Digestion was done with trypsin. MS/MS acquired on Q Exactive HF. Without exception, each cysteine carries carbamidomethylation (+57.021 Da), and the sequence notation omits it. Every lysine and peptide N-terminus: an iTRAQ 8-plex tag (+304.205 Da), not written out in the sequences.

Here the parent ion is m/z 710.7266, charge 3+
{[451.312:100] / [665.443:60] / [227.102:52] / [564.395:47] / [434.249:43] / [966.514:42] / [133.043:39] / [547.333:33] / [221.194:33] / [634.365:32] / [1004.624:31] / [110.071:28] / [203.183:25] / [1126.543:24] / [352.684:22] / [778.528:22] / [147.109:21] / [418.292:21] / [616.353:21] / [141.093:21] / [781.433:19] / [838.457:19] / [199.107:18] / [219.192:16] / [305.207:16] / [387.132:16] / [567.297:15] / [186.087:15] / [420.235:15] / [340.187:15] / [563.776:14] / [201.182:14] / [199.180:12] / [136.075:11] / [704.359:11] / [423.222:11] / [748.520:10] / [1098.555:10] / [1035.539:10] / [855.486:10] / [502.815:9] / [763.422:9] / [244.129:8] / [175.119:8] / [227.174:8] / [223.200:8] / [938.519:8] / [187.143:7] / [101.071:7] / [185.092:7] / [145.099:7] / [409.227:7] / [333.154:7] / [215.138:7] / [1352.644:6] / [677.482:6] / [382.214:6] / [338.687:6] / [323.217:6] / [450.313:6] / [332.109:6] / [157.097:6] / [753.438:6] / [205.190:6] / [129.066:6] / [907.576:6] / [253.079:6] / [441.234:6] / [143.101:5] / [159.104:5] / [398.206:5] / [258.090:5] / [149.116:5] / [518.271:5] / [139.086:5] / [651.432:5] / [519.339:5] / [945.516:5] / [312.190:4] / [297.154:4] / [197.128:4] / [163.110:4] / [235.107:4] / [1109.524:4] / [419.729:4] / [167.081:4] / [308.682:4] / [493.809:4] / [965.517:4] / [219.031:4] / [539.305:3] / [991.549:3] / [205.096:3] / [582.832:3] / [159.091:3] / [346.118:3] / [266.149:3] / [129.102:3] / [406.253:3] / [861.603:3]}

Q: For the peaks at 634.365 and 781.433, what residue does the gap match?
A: Measured gap 147.068 versus residue mass 147.068: a match to phenylalanine (F).

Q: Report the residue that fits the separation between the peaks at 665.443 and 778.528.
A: The two peaks differ by 113.085; this matches leucine or isoleucine (L/I), residue mass 113.084.

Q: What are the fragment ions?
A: 451.312 y1+, 564.395 y2+, 665.443 y3+, 778.528 y4+, 907.576 y5+, 1004.624 y6+, 502.815 y6++, 582.832 y7++, 434.249 b1+, 547.333 b2+, 634.365 b3+, 781.433 b4+, 838.457 b5+, 966.514 b6+, 1126.543 b7+, 1352.644 b9+, 493.809 y6-H2O++, 616.353 b3-H2O+, 763.422 b4-H2O+, 1109.524 b7-NH3+, 406.253 a1+, 519.339 a2+, 753.438 a4+, 938.519 a6+, 186.087 int GQ, 187.143 int IT-CO, 197.128 int IT-H2O, 199.107 int PE-CO, 205.096 int FG, 215.138 int IT, 227.102 int PE, 235.107 int SF, 258.090 int CP, 333.154 int FGQ, 340.187 int PEI, 346.118 int GQC, 387.132 int CPE, 441.234 int PEIT, 101.071 imm(Q), 133.043 imm(C(cam))

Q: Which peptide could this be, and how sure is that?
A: EISFGQCPEITLK
Estimated probability: 0.99